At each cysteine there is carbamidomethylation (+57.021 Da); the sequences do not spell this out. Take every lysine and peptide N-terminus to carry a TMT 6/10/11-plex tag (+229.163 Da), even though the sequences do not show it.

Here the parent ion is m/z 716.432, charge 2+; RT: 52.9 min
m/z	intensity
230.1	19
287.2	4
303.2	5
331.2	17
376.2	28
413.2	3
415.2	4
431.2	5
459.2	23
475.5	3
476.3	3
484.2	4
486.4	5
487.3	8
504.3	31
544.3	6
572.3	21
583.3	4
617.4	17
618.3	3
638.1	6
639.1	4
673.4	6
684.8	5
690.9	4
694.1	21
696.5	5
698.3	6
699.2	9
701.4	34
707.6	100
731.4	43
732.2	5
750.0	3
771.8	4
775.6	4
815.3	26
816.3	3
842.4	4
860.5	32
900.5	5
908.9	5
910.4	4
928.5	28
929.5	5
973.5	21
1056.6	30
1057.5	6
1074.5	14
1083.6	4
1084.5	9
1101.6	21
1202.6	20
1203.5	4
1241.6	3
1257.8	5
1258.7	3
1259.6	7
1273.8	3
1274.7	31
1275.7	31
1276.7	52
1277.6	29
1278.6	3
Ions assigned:
376.2: y1 +K
504.3: y2 +Q
617.4: y3 +I
731.4: y4 +N
860.5: y5 +E
973.5: y6 +L
1101.6: y7 +Q
331.2: b1 +T
459.2: b2 +Q
572.3: b3 +L
701.4: b4 +E
815.3: b5 +N
928.5: b6 +I
1056.6: b7 +Q
486.4: y2-H2O
842.4: y5-H2O
1083.6: y7-H2O
1084.5: y7-NH3
910.4: b6-H2O
303.2: a1
431.2: a2
544.3: a3
673.4: a4
900.5: a6
707.6: parent-H2O^2
618.3: y3 13C
732.2: y4 13C
816.3: b5 13C
929.5: b6 13C
1057.5: b7 13C
Potential peptides:
  TQLENIQK, 0.99
PTMs: only the fixed ones | Intensity explained: 62% | Cleavages seen: 7 of 7 | From protein: Spectrin alpha chain, erythrocytic 1 (SPTA1, P02549) | Location: 635-642 | Neutral mass: 1430.849 Da | Order taken from the database: none

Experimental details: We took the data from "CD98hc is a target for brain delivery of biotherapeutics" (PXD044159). Species: Homo sapiens. Brain capillaries lysed in DDM buffer, sonicated, reduced/alkylated, TCA-precipitated, LysC/trypsin digested, TMT 10-plex labelled, pooled, high-pH reversed-phase fractionated into 8 fractions; LC-MS2/MS3 on Orbitrap Fusion. The digest was prepared with trypsin. The instrument was Orbitrap Fusion, and the fragmentation method was CID. Fragment tolerance: 0.5 m/z.